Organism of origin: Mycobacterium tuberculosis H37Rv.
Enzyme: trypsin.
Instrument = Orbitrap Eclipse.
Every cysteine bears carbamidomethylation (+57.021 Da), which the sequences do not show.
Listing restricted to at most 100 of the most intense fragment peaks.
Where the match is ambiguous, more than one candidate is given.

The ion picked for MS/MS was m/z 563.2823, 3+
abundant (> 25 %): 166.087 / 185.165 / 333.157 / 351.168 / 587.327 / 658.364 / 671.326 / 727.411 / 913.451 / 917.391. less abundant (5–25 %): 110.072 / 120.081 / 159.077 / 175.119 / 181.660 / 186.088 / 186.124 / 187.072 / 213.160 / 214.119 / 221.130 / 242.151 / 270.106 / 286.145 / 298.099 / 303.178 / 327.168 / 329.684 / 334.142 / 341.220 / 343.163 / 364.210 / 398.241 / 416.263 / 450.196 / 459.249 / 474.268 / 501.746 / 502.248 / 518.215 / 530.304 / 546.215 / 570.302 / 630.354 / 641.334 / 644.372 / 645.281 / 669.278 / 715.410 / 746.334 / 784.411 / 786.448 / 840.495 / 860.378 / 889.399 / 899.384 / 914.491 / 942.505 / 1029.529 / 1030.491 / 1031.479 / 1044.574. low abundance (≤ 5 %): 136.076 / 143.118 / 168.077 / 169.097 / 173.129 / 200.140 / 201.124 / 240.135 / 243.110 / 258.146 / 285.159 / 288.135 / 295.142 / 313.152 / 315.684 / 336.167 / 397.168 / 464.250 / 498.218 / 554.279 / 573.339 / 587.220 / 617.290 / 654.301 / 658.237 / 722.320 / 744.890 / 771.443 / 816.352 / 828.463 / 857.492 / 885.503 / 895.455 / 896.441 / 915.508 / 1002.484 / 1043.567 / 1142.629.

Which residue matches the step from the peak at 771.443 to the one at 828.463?
The gap equals 57.020 and corresponds to glycine (G), which has a residue mass of 57.021.

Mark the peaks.
175.119 y1; 303.178 y2; 416.263 y3; 530.304 y4; 587.327 y5; 658.364 y6; 329.684 y6++; 771.443 y7; 828.463 y8; 885.503 y9; 942.505 y10; 1043.567 y11; 1142.629 y12; 546.215 b4; 645.281 b5; 746.334 b6; 860.378 b8; 917.391 b9; 1030.491 b10; 570.302 y5-NH3; 641.334 y6-NH3; 899.384 b9-H2O; 450.196 b9-H2O++; 221.130 a2; 518.215 a4; 617.290 a5; 889.399 a9; 1002.484 a10; 240.135 internal VTG-H2O; 242.151 internal GLA; 243.110 internal AGN; 258.146 internal VTG; 397.168 internal CHV; 110.072 imm H; 120.081 imm F; 1044.574 y11 13C

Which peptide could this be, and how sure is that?
TFCHVTGGGLAGNLQR
Est. probability: 99%
Further peaks fit a co-eluting peptide: NVEIPDHFR/2 at m/z 563.79, with 214.119 b2; 343.163 b3; 459.249 y3; 671.326 y5; 784.411 y6; 913.451 y7